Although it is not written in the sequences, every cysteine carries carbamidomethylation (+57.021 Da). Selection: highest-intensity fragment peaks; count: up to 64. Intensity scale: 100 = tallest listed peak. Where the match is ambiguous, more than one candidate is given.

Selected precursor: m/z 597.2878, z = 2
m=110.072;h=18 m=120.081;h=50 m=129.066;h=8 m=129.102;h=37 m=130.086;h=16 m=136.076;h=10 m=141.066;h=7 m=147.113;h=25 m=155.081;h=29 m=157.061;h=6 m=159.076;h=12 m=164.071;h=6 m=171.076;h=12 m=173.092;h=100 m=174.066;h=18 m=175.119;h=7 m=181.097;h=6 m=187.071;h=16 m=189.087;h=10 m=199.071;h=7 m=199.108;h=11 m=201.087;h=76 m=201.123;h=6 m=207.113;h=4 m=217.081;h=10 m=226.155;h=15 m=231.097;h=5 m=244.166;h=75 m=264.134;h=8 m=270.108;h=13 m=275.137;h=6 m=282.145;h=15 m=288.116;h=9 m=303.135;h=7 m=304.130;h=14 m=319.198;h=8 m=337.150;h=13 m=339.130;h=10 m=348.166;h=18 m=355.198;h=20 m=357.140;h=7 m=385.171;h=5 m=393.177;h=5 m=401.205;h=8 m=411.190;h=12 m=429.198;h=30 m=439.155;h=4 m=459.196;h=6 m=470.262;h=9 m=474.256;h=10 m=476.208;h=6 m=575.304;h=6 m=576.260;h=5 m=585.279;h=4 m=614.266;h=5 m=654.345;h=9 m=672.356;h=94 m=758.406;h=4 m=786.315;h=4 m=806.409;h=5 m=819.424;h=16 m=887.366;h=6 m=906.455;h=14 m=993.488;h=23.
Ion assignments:
147.113,y1 +K
244.166,y2 +P
474.256,y4 +TE
575.304,y5 +T
672.356,y6 +P
819.424,y7 +F
906.455,y8 +S
993.488,y9 +S
201.087,b2 +AE
288.116,b3 +S
129.102,y1-H2O
130.086,y1-NH3
226.155,y2-H2O
355.198,y3-H2O
654.345,y6-H2O
270.108,b3-H2O
357.140,b4-H2O
173.092,a2
181.097,internal PT-H2O
189.087,internal ES-CO
199.071,internal ES-H2O
199.108,internal PT
217.081,internal ES
231.097,internal TE
429.198,internal PTTE
120.081,F immonium
Candidate: AESSFPTTEPK - confident
Modifications: none
Molecular formula: C52H80N12O20
Precursor mass error: -0.1 ppm
Backbone bonds with an ion: 8 of 10
Order not shown by the fragments: A1-E2, T8-E9

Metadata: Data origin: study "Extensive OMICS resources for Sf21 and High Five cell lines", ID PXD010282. The study covers Spodoptera frugiperda and Trichoplusia ni. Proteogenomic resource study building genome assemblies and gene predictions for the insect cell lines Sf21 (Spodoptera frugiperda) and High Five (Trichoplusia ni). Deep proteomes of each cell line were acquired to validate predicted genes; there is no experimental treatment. Experimental condition: strain: Sf21; material: cells; extract: tryptic peptides, high pH reversed-phase prefractionated; method: MaxQuant Andromeda peak list, HCD FTMS. The enzyme used for digestion was trypsin. Multiply charged fragments may be listed at their singly charged m/z, since the data were charge-deconvoluted.